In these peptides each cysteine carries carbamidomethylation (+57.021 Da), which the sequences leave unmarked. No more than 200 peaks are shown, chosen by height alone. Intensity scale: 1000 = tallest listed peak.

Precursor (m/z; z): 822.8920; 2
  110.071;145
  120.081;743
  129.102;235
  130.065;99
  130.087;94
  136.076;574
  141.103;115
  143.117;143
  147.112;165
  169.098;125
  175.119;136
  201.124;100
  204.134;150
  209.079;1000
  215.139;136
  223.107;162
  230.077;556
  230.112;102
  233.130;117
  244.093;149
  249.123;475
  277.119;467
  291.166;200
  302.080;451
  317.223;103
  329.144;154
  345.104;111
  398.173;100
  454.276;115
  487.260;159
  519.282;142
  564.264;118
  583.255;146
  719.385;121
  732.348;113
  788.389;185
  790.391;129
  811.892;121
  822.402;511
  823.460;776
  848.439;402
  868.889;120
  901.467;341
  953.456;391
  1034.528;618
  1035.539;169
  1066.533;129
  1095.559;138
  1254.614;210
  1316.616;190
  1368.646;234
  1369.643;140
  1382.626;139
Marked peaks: 120.081 -> Imm-F, 129.102 -> y1-H2O, 130.087 -> y1-NH3, 136.076 -> Imm-Y, 147.112 -> y1, 249.123 -> a2, 277.119 -> b2, 291.166 -> y3, 519.282 -> y5, 719.385 -> y7, 848.439 -> y8, 1034.528 -> y10, 1035.539 -> y10 iso1, 1254.614 -> y12, 1368.646 -> y13, 1369.643 -> y13 iso1
Assignment: FENGYSVETVLDGSK - confident
Modifications: none | Mass error: +1.0 ppm | Matched intensity: 38% | Cleavages seen: 8 of 14 | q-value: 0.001 | Measured neutral mass: 1643.769 Da

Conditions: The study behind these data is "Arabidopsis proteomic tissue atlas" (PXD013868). organism=Arabidopsis thaliana. Sample details: strain: Columbia-0; genotype: wild type. Proteolysis: trypsin. These are HCD spectra acquired on Q Exactive HF.